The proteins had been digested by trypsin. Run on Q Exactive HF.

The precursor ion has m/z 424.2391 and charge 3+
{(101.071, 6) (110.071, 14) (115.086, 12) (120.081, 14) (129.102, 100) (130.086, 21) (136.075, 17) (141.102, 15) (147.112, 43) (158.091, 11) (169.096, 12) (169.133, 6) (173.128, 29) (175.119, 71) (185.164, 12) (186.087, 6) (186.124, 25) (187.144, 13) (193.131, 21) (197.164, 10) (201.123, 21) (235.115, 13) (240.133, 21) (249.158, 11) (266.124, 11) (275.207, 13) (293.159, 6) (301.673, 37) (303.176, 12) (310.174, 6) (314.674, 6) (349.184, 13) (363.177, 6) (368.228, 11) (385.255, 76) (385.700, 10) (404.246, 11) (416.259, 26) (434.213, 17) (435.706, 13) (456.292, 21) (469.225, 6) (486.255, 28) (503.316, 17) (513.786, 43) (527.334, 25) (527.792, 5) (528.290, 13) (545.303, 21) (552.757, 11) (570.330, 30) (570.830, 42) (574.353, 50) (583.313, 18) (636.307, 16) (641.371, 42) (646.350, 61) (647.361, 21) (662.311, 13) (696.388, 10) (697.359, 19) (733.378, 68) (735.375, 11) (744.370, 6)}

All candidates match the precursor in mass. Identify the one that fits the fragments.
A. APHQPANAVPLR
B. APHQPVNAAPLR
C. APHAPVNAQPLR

B, which is APHQPVNAAPLR. b and y ions that find a matching peak: 5 for A, 9 for B and 4 for C.

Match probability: 99%
Fragment assignments:
- 101.071: imm(Q)
- 110.071: imm(H)
- 141.102: a_2
- 158.091: y_1-NH3
- 169.096: b_2
- 175.119: y_1
- 193.131: y_3^2
- 240.133: int. AAP
- 363.177: int. PHQ
- 368.228: y_3-NH3
- 385.255: y_3
- 434.213: b_4
- 456.292: y_4
- 527.334: y_5
- 641.371: y_6
- 744.370: b_7